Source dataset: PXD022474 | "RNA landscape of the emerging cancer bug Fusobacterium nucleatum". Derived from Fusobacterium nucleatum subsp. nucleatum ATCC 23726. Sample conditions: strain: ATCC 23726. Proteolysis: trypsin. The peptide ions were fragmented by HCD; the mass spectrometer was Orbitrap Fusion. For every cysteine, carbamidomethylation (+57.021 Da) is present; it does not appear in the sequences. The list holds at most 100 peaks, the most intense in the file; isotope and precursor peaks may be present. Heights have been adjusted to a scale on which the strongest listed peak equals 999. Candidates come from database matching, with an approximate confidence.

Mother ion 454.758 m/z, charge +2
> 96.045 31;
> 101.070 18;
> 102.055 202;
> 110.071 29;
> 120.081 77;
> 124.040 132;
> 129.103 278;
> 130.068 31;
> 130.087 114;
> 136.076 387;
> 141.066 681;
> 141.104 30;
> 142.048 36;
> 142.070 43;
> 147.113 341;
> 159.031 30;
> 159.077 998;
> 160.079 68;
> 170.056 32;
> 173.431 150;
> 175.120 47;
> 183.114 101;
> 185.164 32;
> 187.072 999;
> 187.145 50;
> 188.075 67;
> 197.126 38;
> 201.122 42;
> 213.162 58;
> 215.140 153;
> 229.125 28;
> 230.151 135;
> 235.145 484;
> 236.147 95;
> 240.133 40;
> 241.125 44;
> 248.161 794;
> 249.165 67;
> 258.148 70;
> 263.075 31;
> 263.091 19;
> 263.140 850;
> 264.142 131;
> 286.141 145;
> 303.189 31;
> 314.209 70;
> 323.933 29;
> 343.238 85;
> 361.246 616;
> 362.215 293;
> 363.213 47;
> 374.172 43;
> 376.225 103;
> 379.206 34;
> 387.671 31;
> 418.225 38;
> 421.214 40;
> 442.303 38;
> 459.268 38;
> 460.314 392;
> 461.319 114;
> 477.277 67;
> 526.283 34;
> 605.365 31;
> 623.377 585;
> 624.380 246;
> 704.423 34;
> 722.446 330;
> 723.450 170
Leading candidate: GEVYVLTK - 99%
Mods: none
Molecular formula: C42H69N9O13
Cleavages seen: 6 of 7
Species: Fusobacterium nucleatum
Observed mass: 907.501 Da
Order not fixed by the main ion series: G1-E2
Marked peaks: 147.113 y1 +K; 248.161 y2 +T; 361.246 y3 +L; 460.314 y4 +V; 623.377 y5 +Y; 722.446 y6 +V; 187.072 b2 +GE; 286.141 b3 +V; 129.103 y1-H2O; 130.087 y1-NH3; 230.151 y2-H2O; 343.238 y3-H2O; 442.303 y4-H2O; 605.365 y5-H2O; 303.189 y5-H2O++; 159.077 a2; 258.148 a3; 185.164 VL-CO internal; 187.145 LT-CO internal; 213.162 VL internal; 215.140 LT internal; 235.145 VY-CO internal; 263.140 VY internal; 314.209 VLT internal; 376.225 YVL internal; 102.055 Imm-E; 136.076 Imm-Y; 160.079 a2 M+1; 188.075 b2 M+1; 236.147 VY-CO internal M+1; 249.165 y2 M+1; 264.142 VY internal M+1; 461.319 y4 M+1; 624.380 y5 M+1; 723.450 y6 M+1